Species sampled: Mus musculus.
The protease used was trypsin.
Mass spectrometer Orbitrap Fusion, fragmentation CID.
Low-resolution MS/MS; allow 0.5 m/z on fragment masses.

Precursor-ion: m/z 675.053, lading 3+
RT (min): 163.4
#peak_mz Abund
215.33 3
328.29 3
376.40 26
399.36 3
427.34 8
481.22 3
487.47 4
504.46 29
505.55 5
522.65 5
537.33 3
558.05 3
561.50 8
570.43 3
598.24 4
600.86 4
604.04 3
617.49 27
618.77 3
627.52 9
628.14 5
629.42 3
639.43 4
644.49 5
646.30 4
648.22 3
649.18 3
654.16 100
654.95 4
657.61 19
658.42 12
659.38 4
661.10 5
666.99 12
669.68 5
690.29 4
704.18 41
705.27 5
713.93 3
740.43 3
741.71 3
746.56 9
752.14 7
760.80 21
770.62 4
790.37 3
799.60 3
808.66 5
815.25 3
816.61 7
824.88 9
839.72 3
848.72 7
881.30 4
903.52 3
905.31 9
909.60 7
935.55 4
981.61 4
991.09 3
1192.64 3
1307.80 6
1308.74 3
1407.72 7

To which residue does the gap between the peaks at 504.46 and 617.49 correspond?
Spacing 113.03 -> leucine or isoleucine (L/I), residue mass 113.08.

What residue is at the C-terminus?
That is lysine (K).

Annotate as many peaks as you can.
376.40,y1 +K(+229.16)
504.46,y2 +Q
617.49,y3 +L
558.05,y8^2
639.43,y9^2 +Y
741.71,y11^2 +GF
848.72,y13^2 +VD
905.31,y14^2 +L
215.33,b2 +TL
328.29,b3 +L
427.34,b4 +V
746.56,b7 +DGF
909.60,b8 +Y
1307.80,b12
654.16,b12^2
704.18,b13^2 +V
760.80,b14^2 +L
824.88,b15^2 +Q
399.36,a4
505.55,y2 isotope
1308.74,b12 isotope

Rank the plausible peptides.
TLLVDGFYAAQQVLQK(+229.16)
Reliability: very strong, 99%
Lower-ranked matches: none

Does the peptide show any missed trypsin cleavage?
Missed sites: 0.

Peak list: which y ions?
y1, y2, y3, y8, y9, y11, y13 and y14.

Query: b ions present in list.
b2, b3, b4, b7, b8, b12, b13, b14 and b15.

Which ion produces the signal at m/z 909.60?
Ion: b8. m/z: 909.60. Corresponds to the first 8 residues (TLLVDGFY), charge 1+.